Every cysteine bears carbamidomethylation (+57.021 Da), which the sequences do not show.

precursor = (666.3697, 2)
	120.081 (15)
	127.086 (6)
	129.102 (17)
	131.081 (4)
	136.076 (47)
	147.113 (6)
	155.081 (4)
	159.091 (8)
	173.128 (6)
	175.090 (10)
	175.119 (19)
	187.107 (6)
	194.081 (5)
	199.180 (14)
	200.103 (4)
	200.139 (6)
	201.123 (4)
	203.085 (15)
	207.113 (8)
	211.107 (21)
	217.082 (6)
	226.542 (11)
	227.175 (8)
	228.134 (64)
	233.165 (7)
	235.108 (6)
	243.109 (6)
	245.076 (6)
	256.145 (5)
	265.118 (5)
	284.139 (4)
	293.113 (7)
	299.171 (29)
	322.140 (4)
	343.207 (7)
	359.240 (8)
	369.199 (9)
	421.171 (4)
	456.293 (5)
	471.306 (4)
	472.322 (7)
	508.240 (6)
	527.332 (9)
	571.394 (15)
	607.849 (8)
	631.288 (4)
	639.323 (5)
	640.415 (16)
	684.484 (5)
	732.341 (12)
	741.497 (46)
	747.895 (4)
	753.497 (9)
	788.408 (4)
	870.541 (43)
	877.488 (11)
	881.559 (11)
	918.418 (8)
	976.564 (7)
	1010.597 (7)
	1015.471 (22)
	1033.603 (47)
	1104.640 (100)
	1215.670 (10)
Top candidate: SAYEQILALRPA
Probability correct: 90%
Formula: C60H98N16O18
Mass error: +0.3 ppm
Bond coverage: 8 of 11
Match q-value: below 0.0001
From protein: Large ribosomal subunit protein uL1 (rplA, H9UCM6)
Observed mass: 1330.725 Da
Peak annotations: a2 131.081, Imm-Y 136.076, y2 187.107, b3 322.140, y3 343.207, y4 456.293, y5 527.332, y6 640.415, y7 753.497, y8 881.559, y9 1010.597

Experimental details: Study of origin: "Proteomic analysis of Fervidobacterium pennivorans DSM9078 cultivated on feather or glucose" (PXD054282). Species of origin: Fervidobacterium pennivorans DSM 9078. Conditions of this sample: strain: DSM 9078; genome: CP003260. The proteins had been digested by trypsin. Instrument: Orbitrap Exploris 480.